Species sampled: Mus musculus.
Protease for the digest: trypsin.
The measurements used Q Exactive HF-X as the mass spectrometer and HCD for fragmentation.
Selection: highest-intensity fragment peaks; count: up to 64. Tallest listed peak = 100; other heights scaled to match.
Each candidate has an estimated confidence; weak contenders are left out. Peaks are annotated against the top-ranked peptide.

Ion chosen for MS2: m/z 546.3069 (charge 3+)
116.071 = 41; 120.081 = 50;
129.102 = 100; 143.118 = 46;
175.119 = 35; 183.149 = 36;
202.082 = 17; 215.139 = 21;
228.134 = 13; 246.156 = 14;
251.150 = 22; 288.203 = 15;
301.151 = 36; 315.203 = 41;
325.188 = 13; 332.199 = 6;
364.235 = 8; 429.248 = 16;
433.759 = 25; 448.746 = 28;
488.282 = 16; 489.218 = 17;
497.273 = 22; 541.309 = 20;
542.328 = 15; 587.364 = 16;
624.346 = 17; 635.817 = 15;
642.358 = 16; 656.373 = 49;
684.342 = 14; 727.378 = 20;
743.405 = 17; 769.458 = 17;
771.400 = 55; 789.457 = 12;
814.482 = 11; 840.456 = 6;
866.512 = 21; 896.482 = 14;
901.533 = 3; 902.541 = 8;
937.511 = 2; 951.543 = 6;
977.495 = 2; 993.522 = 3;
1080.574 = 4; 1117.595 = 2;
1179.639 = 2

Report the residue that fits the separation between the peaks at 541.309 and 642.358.
The interval measures 101.049 and matches threonine (T), residue mass 101.048.

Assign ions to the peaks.
ion	m/z
a2	129.102
y3	315.203
int(PLN)	325.188
y4	429.248
y8++	433.759
b5	541.309
y5	542.328
b6-H2O	624.346
b6	642.358
y6	656.373
a7	743.405
y7	769.458
b7	771.400
y8	866.512

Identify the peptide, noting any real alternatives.
1) GVREVTEPLNLNPAK (confidence 99%)